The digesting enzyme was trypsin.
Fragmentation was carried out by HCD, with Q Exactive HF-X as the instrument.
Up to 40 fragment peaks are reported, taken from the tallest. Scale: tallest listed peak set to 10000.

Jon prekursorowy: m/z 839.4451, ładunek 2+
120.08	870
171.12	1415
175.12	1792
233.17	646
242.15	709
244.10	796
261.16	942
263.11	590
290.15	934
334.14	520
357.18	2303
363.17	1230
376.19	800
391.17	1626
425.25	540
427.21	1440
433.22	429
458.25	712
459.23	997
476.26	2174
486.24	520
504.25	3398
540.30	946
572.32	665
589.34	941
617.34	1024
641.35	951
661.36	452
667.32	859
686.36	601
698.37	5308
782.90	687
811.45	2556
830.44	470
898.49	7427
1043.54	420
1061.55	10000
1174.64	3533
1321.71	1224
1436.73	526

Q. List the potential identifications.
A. IGADFLYSLGTLHDR (99%)

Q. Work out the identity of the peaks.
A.
120.08: imm(F)
171.12: b(2)
175.12: y(1)
233.17: internal-FL-CO
242.15: b(3)
244.10: internal-GAD
261.16: internal-FL
263.11: internal-DF
290.15: y(2)
334.14: internal-ADF
357.18: b(4)
376.19: internal-DFL
391.17: internal-GADF
427.21: y(3)
476.26: a(5)
486.24: b(5)-H2O
504.25: b(5)
540.30: y(4)
589.34: a(6)
617.34: b(6)
641.35: y(5)
661.36: y(11)++
698.37: y(6)
782.90: y(14)++
811.45: y(7)
830.44: prec-H2O++
898.49: y(8)
1043.54: y(9)-H2O
1061.55: y(9)
1174.64: y(10)
1321.71: y(11)
1436.73: y(12)